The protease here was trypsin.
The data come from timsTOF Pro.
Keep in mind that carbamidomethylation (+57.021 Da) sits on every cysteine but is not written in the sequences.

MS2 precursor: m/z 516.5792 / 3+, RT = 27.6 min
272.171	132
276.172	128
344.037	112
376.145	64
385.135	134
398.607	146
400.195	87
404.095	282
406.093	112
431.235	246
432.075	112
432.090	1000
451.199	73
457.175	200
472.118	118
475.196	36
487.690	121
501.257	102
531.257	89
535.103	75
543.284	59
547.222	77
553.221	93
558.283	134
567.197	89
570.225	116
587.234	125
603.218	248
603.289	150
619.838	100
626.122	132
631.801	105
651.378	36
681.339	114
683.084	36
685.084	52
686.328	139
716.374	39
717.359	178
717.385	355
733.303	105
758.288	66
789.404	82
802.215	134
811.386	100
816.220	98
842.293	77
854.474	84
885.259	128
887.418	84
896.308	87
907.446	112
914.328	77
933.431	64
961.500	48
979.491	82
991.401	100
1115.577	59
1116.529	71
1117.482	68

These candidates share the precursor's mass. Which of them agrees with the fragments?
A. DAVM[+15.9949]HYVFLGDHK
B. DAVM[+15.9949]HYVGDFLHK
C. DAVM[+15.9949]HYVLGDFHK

Candidate C.

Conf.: 0.99
Fragment ions:
431.235 → y3
558.283 → y9^2+
570.225 → b5
603.289 → y5
631.801 → y10^2+
681.339 → y11^2+
716.374 → y6
733.303 → b6
1115.577 → y9
1117.482 → b10